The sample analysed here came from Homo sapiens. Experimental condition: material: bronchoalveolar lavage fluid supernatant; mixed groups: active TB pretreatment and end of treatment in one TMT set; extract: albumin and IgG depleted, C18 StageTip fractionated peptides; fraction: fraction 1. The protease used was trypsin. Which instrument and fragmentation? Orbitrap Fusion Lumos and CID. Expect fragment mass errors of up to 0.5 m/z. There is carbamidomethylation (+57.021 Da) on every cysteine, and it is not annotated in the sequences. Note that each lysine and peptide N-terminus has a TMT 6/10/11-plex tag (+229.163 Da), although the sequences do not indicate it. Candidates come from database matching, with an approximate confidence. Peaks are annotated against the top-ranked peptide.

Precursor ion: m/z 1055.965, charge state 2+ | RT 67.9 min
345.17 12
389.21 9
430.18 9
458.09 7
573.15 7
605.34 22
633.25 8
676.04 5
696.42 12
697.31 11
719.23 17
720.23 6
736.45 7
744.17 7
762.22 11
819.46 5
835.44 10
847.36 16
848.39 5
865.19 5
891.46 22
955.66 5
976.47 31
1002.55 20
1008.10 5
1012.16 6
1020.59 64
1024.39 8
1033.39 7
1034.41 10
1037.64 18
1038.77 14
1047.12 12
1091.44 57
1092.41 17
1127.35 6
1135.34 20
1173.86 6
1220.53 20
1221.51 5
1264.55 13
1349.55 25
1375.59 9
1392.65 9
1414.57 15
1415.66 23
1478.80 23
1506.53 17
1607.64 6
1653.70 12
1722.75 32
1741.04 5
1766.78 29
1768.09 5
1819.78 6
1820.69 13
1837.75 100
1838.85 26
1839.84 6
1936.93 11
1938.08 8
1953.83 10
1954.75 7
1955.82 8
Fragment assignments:
* 389.21 = y3 +DVR
* 633.25 = y5 +ED
* 762.22 = y6 +E
* 891.46 = y7 +E
* 1020.59 = y8 +E
* 1135.34 = y9 +D
* 1264.55 = y10 +E
* 1392.65 = y11 +Q
* 1506.53 = y12 +N
* 1653.70 = y13 +F
* 1766.78 = y14 +L
* 345.17 = b1 +D
* 458.09 = b2 +L
* 605.34 = b3 +F
* 719.23 = b4 +N
* 847.36 = b5 +Q
* 976.47 = b6 +E
* 1091.44 = b7 +D
* 1220.53 = b8 +E
* 1349.55 = b9 +E
* 1478.80 = b10 +E
* 1607.64 = b11 +E
* 1722.75 = b12 +D
* 1837.75 = b13 +D
* 1936.93 = b14 +V
* 744.17 = y6-H2O
* 1375.59 = y11-NH3
* 1819.78 = b13-H2O
* 1820.69 = b13-NH3
* 430.18 = a2
* 819.46 = a5
* 1047.12 = prec-H2O^2
* 720.23 = b4 isotope
* 848.39 = b5 isotope
* 1092.41 = b7 isotope
* 1221.51 = b8 isotope
* 1838.85 = b13 isotope
* 1938.08 = b14 isotope
Peptide: DLFNQEDEEEEDDVR - 0.99
Molecular formula: C84[13C]4H132N21[15N]O38
Monoisotopic mass: 2109.9177 Da
Backbone bonds with an ion: 14 of 14
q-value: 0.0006
From protein: Adenylate kinase 7 (AK7, Q96M32)
Species: Homo sapiens
Observed mass: 2109.915 Da